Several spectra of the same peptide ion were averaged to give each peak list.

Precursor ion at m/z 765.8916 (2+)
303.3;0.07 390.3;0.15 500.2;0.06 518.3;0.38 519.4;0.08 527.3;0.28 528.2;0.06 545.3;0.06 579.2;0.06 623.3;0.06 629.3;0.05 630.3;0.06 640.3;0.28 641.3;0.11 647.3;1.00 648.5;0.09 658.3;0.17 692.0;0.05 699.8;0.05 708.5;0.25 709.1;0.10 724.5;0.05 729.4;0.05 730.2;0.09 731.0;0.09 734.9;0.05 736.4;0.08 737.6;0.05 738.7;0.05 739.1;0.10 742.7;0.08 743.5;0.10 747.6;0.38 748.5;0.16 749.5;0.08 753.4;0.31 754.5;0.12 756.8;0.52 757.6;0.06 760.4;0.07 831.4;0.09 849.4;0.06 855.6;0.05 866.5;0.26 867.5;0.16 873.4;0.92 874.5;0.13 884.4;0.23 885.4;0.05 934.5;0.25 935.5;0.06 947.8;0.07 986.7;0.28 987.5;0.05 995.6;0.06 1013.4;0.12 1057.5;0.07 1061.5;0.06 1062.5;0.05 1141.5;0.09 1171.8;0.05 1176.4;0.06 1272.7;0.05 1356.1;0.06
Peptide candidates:
#1 EETNAILIEQSQR	0.99
Modifications: none
Molecular formula: C63H107N19O25
Calculated monoisotopic mass: 1529.7686 Da
Backbone bonds with an ion: 10 of 12
Organism: Schizosaccharomyces pombe
Order not fixed by the main ion series: Q12-R13
Ion assignments: y2+ at 303.3 | y3+ at 390.3 | y4-H2O+ at 500.2 | y4+ at 518.3 | y4+ 13C at 519.4 | b5-H2O+ at 527.3 | b5+ at 545.3 | y5-H2O+ at 629.3 | b6-H2O+ at 640.3 | y5+ at 647.3 | b6+ at 658.3 | y6-NH3+ or a7+ at 743.5 | b7-H2O+ at 753.4 | b7-H2O+ 13C at 754.5 | precursor-H2O++ at 756.8 | y6+ at 760.4 | y7-H2O+ at 855.6 | b8-H2O+ at 866.5 | y7+ at 873.4 | y7+ 13C at 874.5 | b8+ at 884.4 | b8+ 13C at 885.4 | y8+ at 986.7 | b9-H2O+ at 995.6 | b9+ at 1013.4 | y9+ at 1057.5 | b10+ at 1141.5 | y10+ at 1171.8 | y11+ at 1272.7

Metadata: The biological material was derived from Schizosaccharomyces pombe. Fragmented by CID. Fragment tolerance: 0.5 m/z.